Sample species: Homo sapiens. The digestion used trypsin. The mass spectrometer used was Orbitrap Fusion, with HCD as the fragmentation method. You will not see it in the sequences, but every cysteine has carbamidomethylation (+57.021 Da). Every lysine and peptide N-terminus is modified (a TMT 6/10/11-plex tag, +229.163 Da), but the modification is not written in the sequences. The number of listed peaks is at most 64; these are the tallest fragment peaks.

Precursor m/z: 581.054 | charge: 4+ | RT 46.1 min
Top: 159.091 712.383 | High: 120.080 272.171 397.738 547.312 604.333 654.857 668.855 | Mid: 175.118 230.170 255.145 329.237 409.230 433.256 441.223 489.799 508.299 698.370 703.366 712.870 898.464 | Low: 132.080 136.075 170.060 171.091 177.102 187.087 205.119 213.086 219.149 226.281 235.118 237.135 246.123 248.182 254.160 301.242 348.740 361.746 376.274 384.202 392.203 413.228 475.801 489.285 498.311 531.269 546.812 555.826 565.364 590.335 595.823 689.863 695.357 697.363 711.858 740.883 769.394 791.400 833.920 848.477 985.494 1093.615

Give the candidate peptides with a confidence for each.
* VPRPDALDNESWGFVHPR [0.99]

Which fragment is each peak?
120.080 Imm-F
159.091 Imm-W
175.118 y1
205.119 y3(2+)
213.086 int PD
230.170 whole tag
235.118 int HP
237.135 int VH
254.160 y2-18
255.145 y2-17
272.171 y2
301.242 a1
329.237 b1
384.202 int FVH
392.203 y3-17
397.738 b5(2+)
409.230 y3
433.256 b6(2+)
441.223 y7-17(2+)
489.799 b7(2+)
508.299 y4
547.312 b8(2+)
565.364 b3-17
595.823 b9-17(2+)
604.333 b9(2+)
668.855 b10(2+)
695.357 y6-17
703.366 b11-18(2+)
712.383 y6
833.920 b13(2+)
848.477 b6-17
898.464 y7
985.494 y8
1093.615 b8

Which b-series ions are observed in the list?
b1, b5, b6, b7, b8, b9, b10 and b13.

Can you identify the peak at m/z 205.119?
The peak at m/z 205.119 belongs to y3(2+), i.e. the last 3 residues (HPR), charge 2+.

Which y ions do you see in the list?
y1, y2, y3, y4, y6, y7 and y8.

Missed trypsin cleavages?
No, none.